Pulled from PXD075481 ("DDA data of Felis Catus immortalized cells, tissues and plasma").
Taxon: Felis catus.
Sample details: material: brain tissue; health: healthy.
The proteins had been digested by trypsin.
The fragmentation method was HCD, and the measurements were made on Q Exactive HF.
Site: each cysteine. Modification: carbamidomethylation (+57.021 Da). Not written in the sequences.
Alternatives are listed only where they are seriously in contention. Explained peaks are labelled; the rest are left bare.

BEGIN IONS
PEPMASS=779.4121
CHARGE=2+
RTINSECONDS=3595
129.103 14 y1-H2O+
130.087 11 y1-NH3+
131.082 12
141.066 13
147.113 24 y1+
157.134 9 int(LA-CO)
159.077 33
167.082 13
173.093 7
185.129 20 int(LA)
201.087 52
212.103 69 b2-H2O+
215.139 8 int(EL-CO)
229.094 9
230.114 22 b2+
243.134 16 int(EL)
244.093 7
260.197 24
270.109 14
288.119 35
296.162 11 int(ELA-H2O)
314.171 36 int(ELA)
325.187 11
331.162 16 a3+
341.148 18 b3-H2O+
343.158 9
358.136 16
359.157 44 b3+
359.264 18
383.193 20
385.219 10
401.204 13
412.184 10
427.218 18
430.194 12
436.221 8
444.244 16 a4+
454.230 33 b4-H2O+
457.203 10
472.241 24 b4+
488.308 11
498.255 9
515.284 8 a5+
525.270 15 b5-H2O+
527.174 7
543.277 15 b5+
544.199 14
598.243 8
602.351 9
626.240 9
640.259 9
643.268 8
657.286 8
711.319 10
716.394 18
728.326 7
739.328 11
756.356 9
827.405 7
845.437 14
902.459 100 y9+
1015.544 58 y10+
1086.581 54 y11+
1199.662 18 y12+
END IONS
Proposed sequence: TQELALEVQGLGDGK - 65% or TQELLAEVQGLGDGK - 10%
The peaks leave doubt about the order of one residue pair.